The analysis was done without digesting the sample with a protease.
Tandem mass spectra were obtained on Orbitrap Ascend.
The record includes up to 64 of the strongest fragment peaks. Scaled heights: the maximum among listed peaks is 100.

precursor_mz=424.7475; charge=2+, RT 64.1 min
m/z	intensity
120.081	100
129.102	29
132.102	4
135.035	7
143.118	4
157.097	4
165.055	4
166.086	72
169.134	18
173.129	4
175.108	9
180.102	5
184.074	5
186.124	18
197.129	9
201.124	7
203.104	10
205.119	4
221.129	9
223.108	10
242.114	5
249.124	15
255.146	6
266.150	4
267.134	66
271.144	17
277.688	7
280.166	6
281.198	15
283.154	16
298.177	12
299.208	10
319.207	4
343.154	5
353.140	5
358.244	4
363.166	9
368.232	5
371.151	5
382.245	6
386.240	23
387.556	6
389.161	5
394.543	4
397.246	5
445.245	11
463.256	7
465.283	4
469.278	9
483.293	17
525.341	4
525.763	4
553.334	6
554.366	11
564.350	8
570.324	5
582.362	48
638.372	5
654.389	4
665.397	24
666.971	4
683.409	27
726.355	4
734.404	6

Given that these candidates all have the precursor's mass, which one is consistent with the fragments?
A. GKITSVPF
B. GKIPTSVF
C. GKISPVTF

Candidate C. How many b and y ions does each candidate match? 4 for A, 4 for B and 9 for C.

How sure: very high
Peak assignments: 120.081 is Imm-F, 166.086 is y1, 169.134 is int(PV-CO), 173.129 is int(IS-CO), 186.124 is b2, 197.129 is int(PV), 201.124 is int(IS), 249.124 is y2-H2O, 267.134 is y2, 280.166 is int(ISP-H2O), 281.198 is b3-H2O, 298.177 is int(ISP), 299.208 is b3, 358.244 is a4, 368.232 is b4-H2O, 386.240 is b4, 397.246 is int(ISPV), 445.245 is y4-H2O, 463.256 is y4, 465.283 is b5-H2O, 483.293 is b5, 554.366 is a6, 564.350 is b6-H2O, 582.362 is b6, 665.397 is b7-H2O, 683.409 is b7